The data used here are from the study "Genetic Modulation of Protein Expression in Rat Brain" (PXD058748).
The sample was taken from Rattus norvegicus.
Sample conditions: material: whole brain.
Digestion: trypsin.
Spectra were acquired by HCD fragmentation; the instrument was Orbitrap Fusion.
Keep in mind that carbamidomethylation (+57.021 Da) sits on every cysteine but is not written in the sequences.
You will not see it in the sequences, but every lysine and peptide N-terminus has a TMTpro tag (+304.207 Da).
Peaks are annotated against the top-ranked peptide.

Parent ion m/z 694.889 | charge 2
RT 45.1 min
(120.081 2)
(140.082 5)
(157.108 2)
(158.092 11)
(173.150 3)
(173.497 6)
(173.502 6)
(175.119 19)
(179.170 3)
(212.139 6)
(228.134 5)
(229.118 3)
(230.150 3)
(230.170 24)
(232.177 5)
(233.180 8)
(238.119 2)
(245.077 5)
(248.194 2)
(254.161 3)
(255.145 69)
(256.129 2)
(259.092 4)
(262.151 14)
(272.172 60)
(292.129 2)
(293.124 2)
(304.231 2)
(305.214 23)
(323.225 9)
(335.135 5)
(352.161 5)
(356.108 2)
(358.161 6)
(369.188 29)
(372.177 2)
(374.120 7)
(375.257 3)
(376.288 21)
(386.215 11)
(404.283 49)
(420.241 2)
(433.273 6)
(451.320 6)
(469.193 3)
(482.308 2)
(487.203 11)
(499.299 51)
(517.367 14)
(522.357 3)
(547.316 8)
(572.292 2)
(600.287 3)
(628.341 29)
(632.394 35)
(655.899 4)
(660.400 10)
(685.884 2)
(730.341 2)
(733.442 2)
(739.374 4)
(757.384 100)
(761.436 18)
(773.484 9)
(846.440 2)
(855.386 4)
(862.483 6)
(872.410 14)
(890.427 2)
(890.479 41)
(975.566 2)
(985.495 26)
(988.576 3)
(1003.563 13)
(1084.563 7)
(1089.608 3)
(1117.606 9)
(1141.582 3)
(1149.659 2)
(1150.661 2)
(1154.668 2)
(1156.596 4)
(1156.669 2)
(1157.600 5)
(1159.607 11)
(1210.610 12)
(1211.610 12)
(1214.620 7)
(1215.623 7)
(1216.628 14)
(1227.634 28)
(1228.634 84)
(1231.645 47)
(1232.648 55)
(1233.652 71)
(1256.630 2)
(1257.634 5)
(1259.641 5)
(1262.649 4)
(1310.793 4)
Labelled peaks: y1 at 175.119; y2 at 272.172; y3 at 386.215; y4 at 499.299; y5 at 628.341; y6 at 757.384; y7 at 872.410; y8 at 985.495; b1 at 404.283; b2 at 517.367; b3 at 632.394; b4 at 761.436; b5 at 890.479; b6 at 1003.563; b7 at 1117.606; y1-H2O at 157.108; y1-NH3 at 158.092; y2-H2O at 254.161; y2-NH3 at 255.145; y3-NH3 at 369.188; y6-H2O at 739.374; y7-NH3 at 855.386; a1 at 376.288; a4 at 733.442; a5 at 862.483; a6 at 975.566; a7 at 1089.608; precursor-H2O++ at 685.884; internal LN at 228.134; internal ID at 229.118; internal DE at 245.077; internal EE at 259.092; internal DEE-H2O at 356.108; internal IDE at 358.161; internal EEL at 372.177; internal DEE at 374.120; internal IDEE at 487.203; intact tag at 305.214
Best hit: VIDEELNPR - firm, 99%
Modified residues: only the fixed ones | Calculated monoisotopic mass: 1387.7632 Da | Share of listed intensity explained: 55% | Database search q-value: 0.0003 | From protein: Extended synaptotagmin-1 (Esyt1, A6KSE8) | Location: 365-373 | Taxon: Rattus norvegicus | Observed mass: 1387.763 Da